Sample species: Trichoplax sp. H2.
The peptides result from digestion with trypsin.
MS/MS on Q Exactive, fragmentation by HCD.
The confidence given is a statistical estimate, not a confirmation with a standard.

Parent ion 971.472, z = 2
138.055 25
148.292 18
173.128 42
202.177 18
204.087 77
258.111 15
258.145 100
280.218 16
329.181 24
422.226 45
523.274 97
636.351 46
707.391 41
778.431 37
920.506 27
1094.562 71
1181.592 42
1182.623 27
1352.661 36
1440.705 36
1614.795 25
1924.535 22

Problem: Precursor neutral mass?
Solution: It comes to 1940.929 Da, via (m/z − 1.00728) × 2.

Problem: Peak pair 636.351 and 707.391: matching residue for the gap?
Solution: The observed gap, 71.040, agrees with the residue mass of alanine (A), 71.037.

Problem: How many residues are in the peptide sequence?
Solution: Residues: 22.

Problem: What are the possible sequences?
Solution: SLGASSSGNSSSAAAAITSSTK, probability 99%

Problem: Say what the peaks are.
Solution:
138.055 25 ?
148.292 18 ?
173.128 42 a2
202.177 18 ?
204.087 77 ?
258.111 15 ?
258.145 100 b3
280.218 16 ?
329.181 24 b4
422.226 45 y4
523.274 97 y5
636.351 46 y6
707.391 41 y7
778.431 37 y8
920.506 27 y10
1094.562 71 y12
1181.592 42 y13
1182.623 27 ?
1352.661 36 y15
1440.705 36 ?
1614.795 25 ?
1924.535 22 ?

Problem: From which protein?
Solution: Beta-catenin-like protein 1 (TRIADDRAFT_63564, B3RJ00, Trichoplax adhaerens), residues 37 to 58.

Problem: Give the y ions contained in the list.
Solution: y4, y5, y6, y7, y8, y10, y12, y13 and y15.